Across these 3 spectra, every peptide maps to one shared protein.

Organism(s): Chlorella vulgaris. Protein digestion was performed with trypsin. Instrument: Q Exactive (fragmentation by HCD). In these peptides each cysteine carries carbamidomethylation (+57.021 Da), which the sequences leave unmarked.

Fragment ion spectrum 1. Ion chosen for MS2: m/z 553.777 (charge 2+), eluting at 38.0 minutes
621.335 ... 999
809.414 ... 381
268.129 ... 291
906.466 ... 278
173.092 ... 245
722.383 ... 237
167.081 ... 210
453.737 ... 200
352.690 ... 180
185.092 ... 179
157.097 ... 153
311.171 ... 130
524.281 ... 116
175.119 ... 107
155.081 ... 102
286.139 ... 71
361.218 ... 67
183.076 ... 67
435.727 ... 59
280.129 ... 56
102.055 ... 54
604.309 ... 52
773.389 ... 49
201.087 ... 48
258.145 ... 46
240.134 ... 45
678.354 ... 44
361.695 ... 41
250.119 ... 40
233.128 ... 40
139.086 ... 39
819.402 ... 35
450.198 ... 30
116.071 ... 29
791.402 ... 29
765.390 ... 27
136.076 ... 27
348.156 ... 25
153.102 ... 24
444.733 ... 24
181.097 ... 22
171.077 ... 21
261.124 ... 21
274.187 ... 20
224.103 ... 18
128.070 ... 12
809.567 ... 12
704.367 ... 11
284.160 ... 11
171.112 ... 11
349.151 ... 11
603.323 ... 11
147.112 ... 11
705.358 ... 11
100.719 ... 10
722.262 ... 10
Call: EAPSTPYSVR - 0.99
Peak labels: 621.335 y_5, 809.414 y_7, 268.129 internal PST-H2O, 906.466 y_8, 173.092 a_2, 722.383 y_6, 167.081 internal PS-H2O, 453.737 y_8 2+, 352.690 y_6-H2O 2+, 185.092 internal PS, 157.097 internal PS-CO, 311.171 y_5 2+, 524.281 y_4, 175.119 y_1, 286.139 internal PST, 361.218 y_3, 183.076 b_2-H2O, 280.129 b_3-H2O, 102.055 a_1, 604.309 y_5-NH3, 201.087 b_2, 361.695 y_6 2+, 233.128 internal PY-CO, 791.402 y_7-H2O, 136.076 immonium Y, 348.156 internal PYS, 444.733 y_8-H2O 2+, 261.124 internal PY, 274.187 y_2, 704.367 y_6-H2O, 603.323 y_5-H2O, 705.358 y_6-NH3

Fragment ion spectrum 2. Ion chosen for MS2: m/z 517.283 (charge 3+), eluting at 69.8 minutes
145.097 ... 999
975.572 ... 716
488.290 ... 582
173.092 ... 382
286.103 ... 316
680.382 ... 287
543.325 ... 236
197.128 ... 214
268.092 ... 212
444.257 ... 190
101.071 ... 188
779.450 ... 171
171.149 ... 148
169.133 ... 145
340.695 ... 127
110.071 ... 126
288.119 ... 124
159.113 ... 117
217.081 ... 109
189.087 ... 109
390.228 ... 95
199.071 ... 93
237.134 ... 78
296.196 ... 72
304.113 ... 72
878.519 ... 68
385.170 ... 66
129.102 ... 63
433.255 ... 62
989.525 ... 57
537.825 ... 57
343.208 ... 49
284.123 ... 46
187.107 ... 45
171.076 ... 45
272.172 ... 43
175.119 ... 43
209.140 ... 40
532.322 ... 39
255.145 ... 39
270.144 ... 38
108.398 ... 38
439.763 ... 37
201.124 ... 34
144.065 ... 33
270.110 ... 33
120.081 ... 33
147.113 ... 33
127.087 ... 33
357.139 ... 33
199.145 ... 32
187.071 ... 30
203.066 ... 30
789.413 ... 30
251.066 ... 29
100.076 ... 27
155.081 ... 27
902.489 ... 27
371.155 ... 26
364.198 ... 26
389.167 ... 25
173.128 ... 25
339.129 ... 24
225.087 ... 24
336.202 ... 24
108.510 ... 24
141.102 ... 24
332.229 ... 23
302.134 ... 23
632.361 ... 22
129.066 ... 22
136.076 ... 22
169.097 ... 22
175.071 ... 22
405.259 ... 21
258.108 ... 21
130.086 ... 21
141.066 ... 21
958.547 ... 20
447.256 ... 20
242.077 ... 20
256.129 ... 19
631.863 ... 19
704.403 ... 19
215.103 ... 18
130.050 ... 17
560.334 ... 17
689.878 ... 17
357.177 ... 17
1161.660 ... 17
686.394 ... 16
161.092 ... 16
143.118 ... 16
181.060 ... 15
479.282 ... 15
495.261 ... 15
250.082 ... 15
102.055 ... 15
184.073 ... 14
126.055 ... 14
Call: TADTSVPVVHVTAPR - 0.99
Peak labels: 145.097 a_2, 975.572 y_9, 488.290 y_9 2+, 173.092 b_2, 286.103 internal DTS-H2O, 680.382 y_6, 543.325 y_5, 197.128 internal VP, 444.257 y_4, 779.450 y_7, 171.149 internal VV-CO, 169.133 internal VP-CO, 340.695 y_6 2+, 110.071 immonium H, 288.119 b_3, 159.113 internal SV-CO, 217.081 internal DT, 189.087 internal TS, 390.228 y_7 2+, 199.071 internal DT-H2O, 237.134 internal VH, 296.196 internal VPV, 304.113 internal DTS, 878.519 y_8, 433.255 internal PVVH, 537.825 y_10 2+, 343.208 y_3, 187.107 internal SV, 171.076 internal TS-H2O, 272.172 y_2, 175.119 y_1, 209.140 internal VH-CO, 532.322 internal PVVHV, 255.145 y_2-NH3, 270.144 internal TAP, 439.763 y_8 2+, 201.124 internal VT, 270.110 b_3-H2O, 199.145 internal VV, 187.071 internal AD, 155.081 b_2-H2O, 371.155 b_4-H2O, 389.167 b_4, 173.128 internal VT-CO, 336.202 internal VVH, 141.102 internal AP-CO, 632.361 y_12 2+ iso1, 169.097 internal AP, 958.547 y_9-NH3, 631.863 y_12 2+, 161.092 internal TS-CO, 479.282 y_9-H2O 2+

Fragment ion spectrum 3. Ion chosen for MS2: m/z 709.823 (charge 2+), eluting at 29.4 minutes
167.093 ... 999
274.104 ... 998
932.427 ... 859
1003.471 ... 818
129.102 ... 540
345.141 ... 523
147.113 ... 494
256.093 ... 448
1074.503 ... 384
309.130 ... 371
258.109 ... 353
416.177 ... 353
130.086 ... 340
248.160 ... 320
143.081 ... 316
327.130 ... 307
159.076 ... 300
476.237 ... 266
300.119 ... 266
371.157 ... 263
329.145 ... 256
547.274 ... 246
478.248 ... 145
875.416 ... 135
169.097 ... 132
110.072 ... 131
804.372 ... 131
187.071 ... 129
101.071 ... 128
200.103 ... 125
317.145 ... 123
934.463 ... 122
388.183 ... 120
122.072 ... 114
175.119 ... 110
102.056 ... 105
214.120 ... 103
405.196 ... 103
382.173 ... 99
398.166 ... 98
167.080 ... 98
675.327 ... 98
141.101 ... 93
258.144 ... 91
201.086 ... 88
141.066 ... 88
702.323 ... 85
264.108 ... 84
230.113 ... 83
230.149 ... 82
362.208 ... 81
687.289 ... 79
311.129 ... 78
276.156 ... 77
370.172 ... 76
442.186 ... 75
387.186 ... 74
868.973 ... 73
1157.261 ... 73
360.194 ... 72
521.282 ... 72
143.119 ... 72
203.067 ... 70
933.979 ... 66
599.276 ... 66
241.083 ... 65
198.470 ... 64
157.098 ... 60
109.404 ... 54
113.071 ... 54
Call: ASDAAAGAEQAAEEK - 0.99
Peak labels: 274.104 b_3, 932.427 y_9, 1003.471 y_10, 129.102 y_1-H2O, 345.141 b_4, 147.113 y_1, 256.093 b_3-H2O, 1074.503 y_11, 258.109 internal EQ, 416.177 b_5, 130.086 y_1-NH3, 143.081 internal AA, 327.130 b_4-H2O, 159.076 b_2, 476.237 y_4, 329.145 internal AEQ, 547.274 y_5, 875.416 y_8, 804.372 y_7, 187.071 internal DA, 101.071 immonium Q, 200.103 internal QA, 317.145 a_4, 388.183 a_5, 102.056 immonium E, 214.120 internal AAA, 405.196 y_3, 398.166 b_5-H2O, 675.327 y_6, 258.144 y_2-H2O, 201.086 internal AE, 141.066 b_2-H2O, 230.113 internal EQ-CO, 276.156 y_2, 387.186 y_3-H2O, 203.067 internal SD

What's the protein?
Uncharacterized protein (D9Q98_008985, A0A9D4TGZ0).

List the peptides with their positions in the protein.
EAPSTPYSVR (42-51), ASDAAAGAEQAAEEK (481-495), TADTSVPVVHVTAPR (842-856).

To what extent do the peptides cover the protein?
Of the 864 residues in the protein, the peptides cover 40, or 5%.